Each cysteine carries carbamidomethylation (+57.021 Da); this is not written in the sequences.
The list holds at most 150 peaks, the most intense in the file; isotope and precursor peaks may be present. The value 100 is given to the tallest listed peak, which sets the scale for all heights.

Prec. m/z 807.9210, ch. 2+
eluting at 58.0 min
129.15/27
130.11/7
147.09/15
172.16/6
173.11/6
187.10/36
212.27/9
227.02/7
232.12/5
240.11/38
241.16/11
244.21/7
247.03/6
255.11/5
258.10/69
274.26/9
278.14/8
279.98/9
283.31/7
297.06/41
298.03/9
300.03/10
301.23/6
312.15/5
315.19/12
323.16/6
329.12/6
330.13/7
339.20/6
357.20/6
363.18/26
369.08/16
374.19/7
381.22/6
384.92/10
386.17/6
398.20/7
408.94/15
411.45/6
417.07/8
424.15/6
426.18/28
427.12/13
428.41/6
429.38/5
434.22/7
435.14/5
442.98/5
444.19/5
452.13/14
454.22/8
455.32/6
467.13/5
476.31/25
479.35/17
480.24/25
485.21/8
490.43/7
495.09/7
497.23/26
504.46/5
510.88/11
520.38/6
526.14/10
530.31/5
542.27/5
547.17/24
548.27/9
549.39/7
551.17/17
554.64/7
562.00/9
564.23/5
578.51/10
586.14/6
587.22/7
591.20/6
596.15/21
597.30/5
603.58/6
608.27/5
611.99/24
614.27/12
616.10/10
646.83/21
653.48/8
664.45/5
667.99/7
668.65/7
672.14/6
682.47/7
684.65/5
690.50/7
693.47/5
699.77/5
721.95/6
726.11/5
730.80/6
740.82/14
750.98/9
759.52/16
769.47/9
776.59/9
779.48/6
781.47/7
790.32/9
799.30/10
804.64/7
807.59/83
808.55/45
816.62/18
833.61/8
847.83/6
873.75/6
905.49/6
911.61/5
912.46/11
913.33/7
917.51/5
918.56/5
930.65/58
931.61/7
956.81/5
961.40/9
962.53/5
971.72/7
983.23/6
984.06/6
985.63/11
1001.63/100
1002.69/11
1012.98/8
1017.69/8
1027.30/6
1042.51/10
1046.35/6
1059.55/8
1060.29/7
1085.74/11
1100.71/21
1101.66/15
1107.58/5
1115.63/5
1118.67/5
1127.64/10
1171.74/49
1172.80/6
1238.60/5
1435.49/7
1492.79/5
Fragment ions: 129.15 [y(1)-H2O]; 147.09 [y(1)]; 240.11 [b(2)-H2O]; 258.10 [b(2)]; 297.06 [b(3)-H2O]; 315.19 [b(3)]; 363.18 [y(3)]; 426.18 [b(4)-H2O]; 444.19 [b(4)]; 476.31 [y(4)]; 497.23 [b(5)-H2O]; 530.31 [y(5)-NH3]; 551.17 [y(11)^2+]; 614.27 [b(6)]; 759.52 [y(7)]; 930.65 [y(9)]; 931.61 [y(9) M+1]; 1001.63 [y(10)]; 1002.69 [y(10) M+1]; 1100.71 [y(11)]; 1101.66 [y(11) M+1]; 1171.74 [y(12)]; 1172.80 [y(12) M+1]
Peptide candidates:
1. EQGEAVAGNIVALSEK [high, 99%]
Modified residues: none
Calculated monoisotopic mass: 1613.8261 Da
Explained intensity: 35%
Backbone bonds with an ion: 10 of 15
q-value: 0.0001
Protein match: Methyl-accepting chemotaxis protein (KEC54_15885, A0A2N9AQD0)
Residues the ladder does not order: E1-Q2, G8-N9, I10-A12, S14-E15

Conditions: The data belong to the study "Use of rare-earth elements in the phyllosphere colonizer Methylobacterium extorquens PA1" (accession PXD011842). The sample was sourced from Methylorubrum extorquens PA1. Sample conditions: strain: PA1; material: bacterial cells; setting: in planta (Arabidopsis thaliana phyllosphere). The digestion used trypsin. Fragmentation was carried out by HCD, with Orbitrap Fusion as the instrument. Fragments were measured at unit resolution, so match them within 0.5 m/z.